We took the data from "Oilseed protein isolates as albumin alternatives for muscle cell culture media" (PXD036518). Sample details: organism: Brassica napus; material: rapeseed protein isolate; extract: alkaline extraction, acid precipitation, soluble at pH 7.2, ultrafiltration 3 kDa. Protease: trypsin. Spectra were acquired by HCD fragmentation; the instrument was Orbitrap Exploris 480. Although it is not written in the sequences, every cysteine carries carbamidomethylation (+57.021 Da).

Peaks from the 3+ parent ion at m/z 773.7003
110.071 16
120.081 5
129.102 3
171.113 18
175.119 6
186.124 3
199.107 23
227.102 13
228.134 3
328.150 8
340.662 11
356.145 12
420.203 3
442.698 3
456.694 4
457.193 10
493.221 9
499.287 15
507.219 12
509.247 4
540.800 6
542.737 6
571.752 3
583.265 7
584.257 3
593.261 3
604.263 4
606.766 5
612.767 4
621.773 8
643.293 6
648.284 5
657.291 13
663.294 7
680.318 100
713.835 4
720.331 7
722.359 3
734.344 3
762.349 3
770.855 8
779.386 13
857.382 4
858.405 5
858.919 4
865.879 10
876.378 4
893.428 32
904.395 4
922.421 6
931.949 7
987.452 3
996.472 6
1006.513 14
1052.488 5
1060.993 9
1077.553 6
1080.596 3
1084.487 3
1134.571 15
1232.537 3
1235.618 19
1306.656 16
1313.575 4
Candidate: TPEEFSQGHATGAINVPYMNR (99%)
Modified residues: none
Theoretical neutral mass: 2318.0750 Da
Error: +1.8 ppm
Intensity explained: 80%
Backbone bonds with an ion: 16 of 20
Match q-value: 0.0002
Neutral mass: 2318.079 Da
Residues whose order the peaks leave open: T1-P2, S6-G8, M19-N20
Interpreted peaks: 680.318 [y5], 893.428 [y7], 199.107 [b2], 1235.618 [y11], 171.113 [a2], 110.071 [H immonium], 1306.656 [y12], 1134.571 [y10], 1006.513 [y8], 779.386 [y6], 227.102 [int. PE], 657.291 [b13 2+], 507.219 [b9 2+], 356.145 [int. PEE], 340.662 [y5 2+], 457.193 [b4], 1060.993 [y19 2+], 621.773 [b12 2+], 328.150 [b3], 770.855 [b15 2+], 583.265 [y4], 663.294 [y5-NH3], 931.949 [y17 2+], 1077.553 [y9], 996.472 [y18 2+], 175.119 [y1], 542.737 [b10 2+], 1052.488 [y19-NH3 2+], 120.081 [F immonium], 648.284 [b13-H2O 2+], 612.767 [b12-H2O 2+], 604.263 [b5], 1313.575 [b13], 713.835 [b14 2+], 876.378 [b8], 228.134 [int. IN], 722.359 [y13 2+], 420.203 [y3], 584.257 [b11-H2O 2+], 593.261 [b11 2+]